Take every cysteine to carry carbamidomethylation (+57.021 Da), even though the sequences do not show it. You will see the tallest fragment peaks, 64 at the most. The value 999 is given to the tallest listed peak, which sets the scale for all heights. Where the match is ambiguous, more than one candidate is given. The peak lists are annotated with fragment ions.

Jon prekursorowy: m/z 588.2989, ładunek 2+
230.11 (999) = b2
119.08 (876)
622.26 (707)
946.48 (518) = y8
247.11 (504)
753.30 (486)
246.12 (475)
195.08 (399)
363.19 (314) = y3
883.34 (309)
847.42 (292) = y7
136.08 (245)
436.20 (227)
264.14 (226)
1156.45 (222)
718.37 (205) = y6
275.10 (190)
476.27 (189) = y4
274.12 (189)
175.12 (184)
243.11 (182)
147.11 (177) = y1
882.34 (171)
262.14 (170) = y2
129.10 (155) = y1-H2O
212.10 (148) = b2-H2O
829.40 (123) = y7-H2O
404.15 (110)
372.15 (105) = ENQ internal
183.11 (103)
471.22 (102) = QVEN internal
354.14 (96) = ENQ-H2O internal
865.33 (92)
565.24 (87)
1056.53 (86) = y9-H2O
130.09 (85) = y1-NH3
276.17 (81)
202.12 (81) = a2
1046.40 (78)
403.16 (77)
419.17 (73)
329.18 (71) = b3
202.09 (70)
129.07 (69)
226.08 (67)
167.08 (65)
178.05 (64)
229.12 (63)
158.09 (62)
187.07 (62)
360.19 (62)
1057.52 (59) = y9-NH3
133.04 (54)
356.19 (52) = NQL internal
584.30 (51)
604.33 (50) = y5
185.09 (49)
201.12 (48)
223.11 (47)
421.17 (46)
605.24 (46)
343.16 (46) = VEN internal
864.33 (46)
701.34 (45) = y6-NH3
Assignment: TQVENQLTDK
Probability: 99%
Mods: none
Molecular formula: C48H82N14O20
Precursor mass error: +0.2 ppm
Cleavages seen: 8 of 9
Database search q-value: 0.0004
Measured neutral mass: 1174.583 Da

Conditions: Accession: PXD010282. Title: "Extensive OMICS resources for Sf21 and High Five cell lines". The study covers Spodoptera frugiperda and Trichoplusia ni. The sample: strain: Sf21; material: cells; extract: tryptic peptides, high pH reversed-phase prefractionated; method: MaxQuant Andromeda peak list, HCD FTMS. The peptides come from proteins digested with trypsin. The software merged each recognised isotope cluster into one peak at charge 1.